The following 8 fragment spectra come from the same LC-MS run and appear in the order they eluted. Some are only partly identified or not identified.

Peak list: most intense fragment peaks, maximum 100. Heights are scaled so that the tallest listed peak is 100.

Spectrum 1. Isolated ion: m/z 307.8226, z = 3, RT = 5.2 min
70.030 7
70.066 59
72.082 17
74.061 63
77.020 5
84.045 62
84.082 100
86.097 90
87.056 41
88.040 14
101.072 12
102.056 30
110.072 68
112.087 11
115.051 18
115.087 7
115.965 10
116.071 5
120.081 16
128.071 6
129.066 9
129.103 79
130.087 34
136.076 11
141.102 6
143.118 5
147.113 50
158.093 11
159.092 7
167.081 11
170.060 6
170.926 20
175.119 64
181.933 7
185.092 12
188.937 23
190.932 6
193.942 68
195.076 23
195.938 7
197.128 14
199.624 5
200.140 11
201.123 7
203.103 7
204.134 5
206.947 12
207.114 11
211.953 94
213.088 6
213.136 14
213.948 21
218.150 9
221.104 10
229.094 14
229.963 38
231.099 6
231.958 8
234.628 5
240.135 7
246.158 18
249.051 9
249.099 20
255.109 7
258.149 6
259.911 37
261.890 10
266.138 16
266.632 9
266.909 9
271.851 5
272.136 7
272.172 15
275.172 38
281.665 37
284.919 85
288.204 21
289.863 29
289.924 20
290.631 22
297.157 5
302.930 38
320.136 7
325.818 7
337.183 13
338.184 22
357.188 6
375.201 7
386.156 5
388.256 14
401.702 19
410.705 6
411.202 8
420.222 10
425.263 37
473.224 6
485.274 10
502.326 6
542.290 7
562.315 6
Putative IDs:
  TEEHHLR: probable
Molecular formula: C38H60N14O13
Calculated mass: 920.4464 Da
Mass error: -0.5 ppm
Marked peaks: {"74.061": "a1", "84.045": "immonium E-H2O", "86.097": "immonium L/I", "102.056": "immonium E", "110.072": "immonium H", "112.087": "immonium R-NH3", "158.093": "y1-NH3", "175.119": "y1", "203.103": "a2", "213.088": "b2-H2O", "213.136": "y3^2+", "231.099": "b2", "281.665": "y4^2+", "288.204": "y2", "337.183": "y5-H2O^2+", "401.702": "y6-H2O^2+", "410.705": "y6^2+", "425.263": "y3", "562.315": "y4"}

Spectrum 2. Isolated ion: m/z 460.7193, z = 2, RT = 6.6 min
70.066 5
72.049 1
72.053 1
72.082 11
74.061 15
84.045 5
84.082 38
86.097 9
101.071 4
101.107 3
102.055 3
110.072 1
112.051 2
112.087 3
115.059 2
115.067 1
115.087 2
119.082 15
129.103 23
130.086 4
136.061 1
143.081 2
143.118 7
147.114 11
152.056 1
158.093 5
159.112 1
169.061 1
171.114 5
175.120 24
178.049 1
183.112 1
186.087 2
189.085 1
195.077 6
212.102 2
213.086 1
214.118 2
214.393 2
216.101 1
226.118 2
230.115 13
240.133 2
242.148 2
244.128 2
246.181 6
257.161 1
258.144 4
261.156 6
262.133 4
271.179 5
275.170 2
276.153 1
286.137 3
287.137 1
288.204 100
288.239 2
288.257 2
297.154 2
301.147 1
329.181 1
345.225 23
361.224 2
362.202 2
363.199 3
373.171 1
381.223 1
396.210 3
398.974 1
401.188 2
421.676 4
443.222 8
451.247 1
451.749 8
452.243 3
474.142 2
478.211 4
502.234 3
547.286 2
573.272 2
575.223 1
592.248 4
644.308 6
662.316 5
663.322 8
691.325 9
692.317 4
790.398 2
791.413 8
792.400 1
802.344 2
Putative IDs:
  TQVNSEDK: probable
Molecular formula: C36H61N11O17
Calculated mass: 919.4247 Da
Mass error: -0.7 ppm
Marked peaks: {"72.082": "immonium V", "74.061": "a1", "84.045": "immonium E-H2O", "84.082": "immonium K-NH3", "101.071": "immonium Q", "101.107": "immonium K", "102.055": "immonium E", "129.103": "y1-H2O", "130.086": "y1-NH3", "147.114": "y1", "212.102": "b2-H2O", "213.086": "b2-NH3", "230.115": "b2", "244.128": "y2-H2O", "329.181": "b3", "373.171": "y3-H2O", "401.188": "y7-H2O^2+", "443.222": "b4", "478.211": "y4", "575.223": "y5-NH3", "592.248": "y5", "691.325": "y6", "802.344": "y7-NH3"}

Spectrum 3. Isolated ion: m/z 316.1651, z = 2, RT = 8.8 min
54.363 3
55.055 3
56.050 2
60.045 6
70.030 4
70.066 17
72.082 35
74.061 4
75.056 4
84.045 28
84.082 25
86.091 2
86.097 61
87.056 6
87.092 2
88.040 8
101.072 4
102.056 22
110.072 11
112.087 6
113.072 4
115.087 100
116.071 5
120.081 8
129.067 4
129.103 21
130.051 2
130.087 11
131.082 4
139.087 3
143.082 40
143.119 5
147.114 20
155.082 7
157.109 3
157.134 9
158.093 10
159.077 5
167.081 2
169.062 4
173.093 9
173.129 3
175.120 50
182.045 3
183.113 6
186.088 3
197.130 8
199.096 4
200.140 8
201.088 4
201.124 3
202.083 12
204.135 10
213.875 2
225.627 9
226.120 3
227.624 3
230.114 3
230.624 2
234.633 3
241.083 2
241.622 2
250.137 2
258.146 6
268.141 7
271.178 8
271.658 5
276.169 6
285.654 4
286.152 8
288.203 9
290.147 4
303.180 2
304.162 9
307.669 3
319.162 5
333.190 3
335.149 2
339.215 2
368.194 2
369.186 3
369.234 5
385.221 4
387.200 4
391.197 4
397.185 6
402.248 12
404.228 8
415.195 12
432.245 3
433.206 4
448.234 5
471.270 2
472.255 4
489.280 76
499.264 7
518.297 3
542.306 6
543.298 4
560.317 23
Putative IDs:
  SAPGGGGK picked at isotope +1: uncertain
Marked peaks: {"60.045": "a1", "70.066": "immonium P", "84.082": "immonium K-NH3", "129.103": "y1-H2O", "130.087": "y1-NH3", "131.082": "a2", "147.114": "y1", "159.077": "b2", "204.135": "y2", "472.255": "y6"}

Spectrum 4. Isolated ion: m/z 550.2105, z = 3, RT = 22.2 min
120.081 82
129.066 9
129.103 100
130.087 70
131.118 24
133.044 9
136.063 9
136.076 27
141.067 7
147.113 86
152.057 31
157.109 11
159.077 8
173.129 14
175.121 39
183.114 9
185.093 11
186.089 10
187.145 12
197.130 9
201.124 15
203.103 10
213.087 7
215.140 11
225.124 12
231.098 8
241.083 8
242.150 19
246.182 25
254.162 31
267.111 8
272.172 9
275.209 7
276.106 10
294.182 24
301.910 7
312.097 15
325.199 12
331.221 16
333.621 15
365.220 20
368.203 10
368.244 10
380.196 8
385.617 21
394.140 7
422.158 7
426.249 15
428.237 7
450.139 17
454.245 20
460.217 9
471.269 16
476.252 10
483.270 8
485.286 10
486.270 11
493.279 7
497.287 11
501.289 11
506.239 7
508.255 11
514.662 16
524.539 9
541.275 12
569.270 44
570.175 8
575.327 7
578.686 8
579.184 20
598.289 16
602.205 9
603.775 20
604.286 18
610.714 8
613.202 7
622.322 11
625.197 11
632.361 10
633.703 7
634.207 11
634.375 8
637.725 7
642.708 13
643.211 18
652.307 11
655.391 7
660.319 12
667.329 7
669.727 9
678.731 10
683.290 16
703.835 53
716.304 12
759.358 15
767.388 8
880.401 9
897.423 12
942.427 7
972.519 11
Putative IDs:
  RPAEDM[Oxidation]EEEQAFK, carrying an iron(III) ion in place of three protons (+52.911 Da) at an undetermined site: probable
Marked peaks: {"120.081": "immonium F", "129.103": "y1-H2O", "130.087": "y1-NH3", "147.113": "y1", "183.114": "y3^2+", "254.162": "b2", "294.182": "y2", "325.199": "b3", "365.220": "y3", "426.249": "a4", "454.245": "b4", "476.252": "y4-NH3", "493.279": "y4", "541.275": "a5", "569.270": "b5", "622.322": "y5", "633.703": "b10-H2O^2+", "634.207": "b10-H2O^2+ isotope", "642.708": "b10^2+", "643.211": "b10^2+ isotope", "652.307": "b6-CH4SO", "716.304": "b6"}

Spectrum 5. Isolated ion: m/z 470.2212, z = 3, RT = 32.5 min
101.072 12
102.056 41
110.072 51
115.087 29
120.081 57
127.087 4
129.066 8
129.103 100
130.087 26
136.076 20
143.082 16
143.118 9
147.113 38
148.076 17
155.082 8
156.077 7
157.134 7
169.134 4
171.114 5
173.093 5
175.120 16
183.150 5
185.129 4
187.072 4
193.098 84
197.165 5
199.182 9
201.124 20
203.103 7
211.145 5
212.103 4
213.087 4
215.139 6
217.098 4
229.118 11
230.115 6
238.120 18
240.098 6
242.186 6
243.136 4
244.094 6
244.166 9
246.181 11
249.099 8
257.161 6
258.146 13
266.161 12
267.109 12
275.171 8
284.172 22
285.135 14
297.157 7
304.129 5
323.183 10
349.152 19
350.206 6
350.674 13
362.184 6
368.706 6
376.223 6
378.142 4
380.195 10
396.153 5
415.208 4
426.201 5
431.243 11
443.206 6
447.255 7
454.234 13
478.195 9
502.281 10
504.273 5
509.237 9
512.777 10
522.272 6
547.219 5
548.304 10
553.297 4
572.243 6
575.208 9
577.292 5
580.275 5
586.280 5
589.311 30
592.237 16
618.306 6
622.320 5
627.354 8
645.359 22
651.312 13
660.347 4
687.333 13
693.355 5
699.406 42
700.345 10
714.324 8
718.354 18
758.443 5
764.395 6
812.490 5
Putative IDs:
  [Carbamidomethyl]-YQEGGVESAFHK: favoured
Marked peaks: {"101.072": "immonium Q", "102.056": "immonium E", "110.072": "immonium H", "120.081": "immonium F", "129.103": "y1-H2O", "130.087": "y1-NH3", "136.076": "immonium Y", "147.113": "y1", "193.098": "a1", "244.094": "internal-EGG", "266.161": "y2-H2O", "284.172": "y2", "349.152": "b2", "350.674": "y6-H2O^2+", "431.243": "y3", "443.206": "internal-SAFH", "478.195": "b3", "502.281": "y4", "575.208": "b5-NH3", "586.280": "y11-NH3^2+", "589.311": "y5", "592.237": "b5", "700.345": "y6-H2O", "718.354": "y6"}

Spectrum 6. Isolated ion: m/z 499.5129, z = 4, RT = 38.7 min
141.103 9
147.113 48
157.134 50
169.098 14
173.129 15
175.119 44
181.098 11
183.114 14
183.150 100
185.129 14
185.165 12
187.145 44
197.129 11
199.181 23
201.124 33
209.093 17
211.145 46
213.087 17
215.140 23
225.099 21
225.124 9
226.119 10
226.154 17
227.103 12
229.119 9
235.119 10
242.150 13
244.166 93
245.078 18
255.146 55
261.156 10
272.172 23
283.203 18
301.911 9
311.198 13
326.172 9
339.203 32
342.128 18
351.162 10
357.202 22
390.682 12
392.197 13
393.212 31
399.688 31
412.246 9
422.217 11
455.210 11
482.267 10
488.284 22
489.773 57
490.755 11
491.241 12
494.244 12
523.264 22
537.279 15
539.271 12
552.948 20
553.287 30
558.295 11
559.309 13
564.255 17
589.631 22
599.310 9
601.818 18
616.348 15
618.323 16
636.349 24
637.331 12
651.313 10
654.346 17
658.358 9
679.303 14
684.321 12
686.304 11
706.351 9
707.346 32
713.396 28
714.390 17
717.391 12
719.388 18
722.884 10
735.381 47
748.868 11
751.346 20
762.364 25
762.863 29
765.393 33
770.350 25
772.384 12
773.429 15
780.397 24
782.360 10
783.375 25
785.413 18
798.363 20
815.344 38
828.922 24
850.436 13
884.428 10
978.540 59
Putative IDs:
  PLQPDELSHPARPPSEPK: secure
Molecular formula: C88H139N25O28
Calculated mass: 1994.0221 Da
Mass error: +0.2 ppm
Marked peaks: {"147.113": "y1", "183.150": "a2", "211.145": "b2", "226.154": "y2-H2O", "244.166": "y2", "339.203": "b3", "342.128": "internal-PDE", "489.773": "y9^2+", "552.948": "y15^3+", "553.287": "y15^3+ isotope", "601.818": "y11^2+", "654.346": "y6", "658.358": "y12^2+", "679.303": "internal-PDELSH", "722.884": "y13^2+", "780.397": "y14^2+", "828.922": "y15^2+", "978.540": "y9"}

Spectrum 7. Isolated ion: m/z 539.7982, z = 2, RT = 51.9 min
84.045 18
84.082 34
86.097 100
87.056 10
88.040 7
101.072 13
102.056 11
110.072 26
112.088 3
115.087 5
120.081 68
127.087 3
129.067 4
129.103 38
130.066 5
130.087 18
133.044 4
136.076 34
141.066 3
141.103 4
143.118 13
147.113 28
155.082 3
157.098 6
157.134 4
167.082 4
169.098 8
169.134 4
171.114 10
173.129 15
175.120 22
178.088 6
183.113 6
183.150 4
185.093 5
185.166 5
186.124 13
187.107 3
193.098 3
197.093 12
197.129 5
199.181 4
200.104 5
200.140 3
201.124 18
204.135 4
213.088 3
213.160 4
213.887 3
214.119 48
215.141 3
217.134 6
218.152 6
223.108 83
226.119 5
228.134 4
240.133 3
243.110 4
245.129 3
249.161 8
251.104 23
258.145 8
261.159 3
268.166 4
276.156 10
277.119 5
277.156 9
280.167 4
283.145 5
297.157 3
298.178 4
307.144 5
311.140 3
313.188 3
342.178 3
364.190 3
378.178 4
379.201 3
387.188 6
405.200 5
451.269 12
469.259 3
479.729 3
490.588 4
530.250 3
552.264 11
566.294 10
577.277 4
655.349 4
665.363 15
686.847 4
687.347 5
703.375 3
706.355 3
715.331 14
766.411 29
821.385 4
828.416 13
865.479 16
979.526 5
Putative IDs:
  VNVTVDYIR: secure
Molecular formula: C48H79N13O15
Calculated mass: 1077.5819 Da
Mass error: -0.0 ppm
Marked peaks: {"86.097": "immonium L/I", "87.056": "immonium N", "88.040": "immonium D", "112.088": "immonium R-NH3", "136.076": "immonium Y", "175.120": "y1", "186.124": "a2", "197.093": "b2-NH3", "214.119": "b2", "313.188": "b3", "451.269": "y3", "566.294": "y4", "665.363": "y5", "766.411": "y6", "865.479": "y7", "979.526": "y8"}

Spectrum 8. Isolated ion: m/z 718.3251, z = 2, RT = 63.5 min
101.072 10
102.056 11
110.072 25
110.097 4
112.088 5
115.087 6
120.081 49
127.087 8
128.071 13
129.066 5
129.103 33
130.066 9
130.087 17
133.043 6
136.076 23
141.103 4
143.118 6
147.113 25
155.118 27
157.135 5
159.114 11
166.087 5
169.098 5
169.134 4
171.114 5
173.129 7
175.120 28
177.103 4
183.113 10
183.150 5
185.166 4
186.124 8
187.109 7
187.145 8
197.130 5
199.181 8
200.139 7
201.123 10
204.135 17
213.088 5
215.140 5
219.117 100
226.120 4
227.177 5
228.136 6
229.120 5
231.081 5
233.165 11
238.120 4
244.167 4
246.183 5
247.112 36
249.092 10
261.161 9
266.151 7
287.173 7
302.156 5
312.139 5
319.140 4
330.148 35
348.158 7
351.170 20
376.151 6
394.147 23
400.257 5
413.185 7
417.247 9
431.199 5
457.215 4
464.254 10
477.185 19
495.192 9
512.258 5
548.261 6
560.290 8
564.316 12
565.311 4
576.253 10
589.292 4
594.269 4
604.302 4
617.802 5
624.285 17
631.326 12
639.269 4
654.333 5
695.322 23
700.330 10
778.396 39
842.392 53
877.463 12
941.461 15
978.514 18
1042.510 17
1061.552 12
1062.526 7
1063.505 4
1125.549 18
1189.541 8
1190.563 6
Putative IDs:
  MVM[Dioxidation]TVFAC[Carbamidomethyl]LM[Oxidation]GK: favoured
  M[Dioxidation]VMTVFAC[Carbamidomethyl]LM[Oxidation]GK: outside chance
Positional isomers that this scan does not fully resolve.
Marked peaks for the first candidate: {"120.081": "immonium F", "129.103": "y1-H2O", "130.087": "y1-NH3", "133.043": "immonium C(cam)", "147.113": "y1", "186.124": "y2-H2O", "187.109": "y2-NH3", "204.135": "y2", "287.173": "y3-CH4SO", "351.170": "y3", "394.147": "b3", "400.257": "y4-CH4SO", "413.185": "y7-NH3^2+", "464.254": "y4", "477.185": "b4-H2O", "495.192": "b4", "560.290": "y5-CH4SO", "576.253": "b5-H2O", "594.269": "b5", "624.285": "y5", "631.326": "y6-CH4SO", "695.322": "y6", "778.396": "y7-CH4SO", "842.392": "y7", "877.463": "y8-CH4SO", "941.461": "y8", "978.514": "y9-CH4SO", "1042.510": "y9"}

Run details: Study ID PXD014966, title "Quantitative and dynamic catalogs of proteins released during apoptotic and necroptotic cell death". Sample origin: Homo sapiens. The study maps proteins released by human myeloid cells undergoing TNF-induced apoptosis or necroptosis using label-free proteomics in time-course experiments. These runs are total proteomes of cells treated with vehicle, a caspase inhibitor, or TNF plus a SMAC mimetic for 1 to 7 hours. Urea denaturation and sonication, DTT reduction, iodoacetamide alkylation, LysC/trypsin overnight digestion, C18 StageTip cleanup; label-free LC-MS/MS on Orbitrap instruments. Recorded for this sample: time: 1 h; method: label-free. Protease for the digest: trypsin. Frag. method: HCD.